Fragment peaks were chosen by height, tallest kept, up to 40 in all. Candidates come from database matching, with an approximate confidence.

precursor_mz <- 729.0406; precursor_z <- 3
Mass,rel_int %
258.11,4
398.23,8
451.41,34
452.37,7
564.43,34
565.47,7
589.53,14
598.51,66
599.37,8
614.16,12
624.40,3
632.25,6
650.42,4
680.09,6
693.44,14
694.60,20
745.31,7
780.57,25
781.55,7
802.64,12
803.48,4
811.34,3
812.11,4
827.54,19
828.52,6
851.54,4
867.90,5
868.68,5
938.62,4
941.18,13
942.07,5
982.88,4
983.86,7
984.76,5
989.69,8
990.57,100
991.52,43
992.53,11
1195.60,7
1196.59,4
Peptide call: (itraq8)-FM(ox)DLYPC(cam)SASELK(itraq8)
Assignment confidence: 99%
Alternatives: none in contention
Mods: an iTRAQ 8-plex tag on the N-terminus, oxidation on M2, carbamidomethylation on C7 and an iTRAQ 8-plex tag on K13
Error: -2.6 ppm
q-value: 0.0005
Order not shown by the fragments: M2-L4, P6-C7
Assignments: {"451.41": "y1", "452.37": "b1", "564.43": "y2", "565.47": "y2 iso1", "589.53": "y8-H2O(2+)", "598.51": "y8(2+)", "624.40": "b7(2+)", "680.09": "y9(2+)", "693.44": "y3", "694.60": "b9-H2O(2+)", "780.57": "y4", "781.55": "y4 iso1", "802.64": "b11-H2O(2+)", "811.34": "b11(2+)", "827.54": "b4", "828.52": "b4 iso1", "851.54": "y5", "938.62": "y6", "990.57": "b5", "991.52": "b5 iso1", "1195.60": "y8", "1196.59": "y8 iso1"}

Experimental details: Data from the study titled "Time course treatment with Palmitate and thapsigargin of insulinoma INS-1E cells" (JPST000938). This one is from Rattus rattus. The sample: material: INS-1E insulinoma cells; strain: INS-1E. The digestion used trypsin. Which instrument and fragmentation? LTQ Orbitrap Velos and CID. Fragments were measured at unit resolution, so match them within 0.5 m/z.